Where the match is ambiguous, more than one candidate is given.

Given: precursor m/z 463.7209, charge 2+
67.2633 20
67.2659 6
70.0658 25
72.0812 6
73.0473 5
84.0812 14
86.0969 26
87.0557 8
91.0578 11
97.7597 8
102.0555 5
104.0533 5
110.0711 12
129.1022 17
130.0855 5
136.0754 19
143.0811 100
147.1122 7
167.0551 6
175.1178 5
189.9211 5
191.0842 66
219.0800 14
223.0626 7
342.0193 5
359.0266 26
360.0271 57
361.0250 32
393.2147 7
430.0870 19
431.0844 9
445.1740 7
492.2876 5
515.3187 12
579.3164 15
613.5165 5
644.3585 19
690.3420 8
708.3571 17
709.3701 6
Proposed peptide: SMESVM(ox)VK
Reliability: 99%
Competing matches: n/a
PTMs: oxidation on M6; Formula: C37H67N9O14S2; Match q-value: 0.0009; Taxon: Homo sapiens; Measured neutral mass: 925.427 Da; Stretches of unproven order: S1-M2, M6-V7
Fragment matches: Imm-V (72.0812); Imm-K-NH3 (84.0812); Imm-E (102.0555); Imm-M (104.0533); y1-H2O (129.1022); y1-NH3 (130.0855); y1 (147.1122); a2 (191.0842); b2 (219.0800); y3 (393.2147); y4 (492.2876); y5-CH4SO (515.3187); y5 (579.3164); y6-CH4SO (644.3585); y6-H2O (690.3420); y6 (708.3571)

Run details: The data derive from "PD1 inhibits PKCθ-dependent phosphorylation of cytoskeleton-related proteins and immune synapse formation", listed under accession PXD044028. Sample species: Homo sapiens. The sample: material: primary CD4 T cells; extract: anti-PKCθ immunoprecipitation. Proteins were proteolysed with trypsin.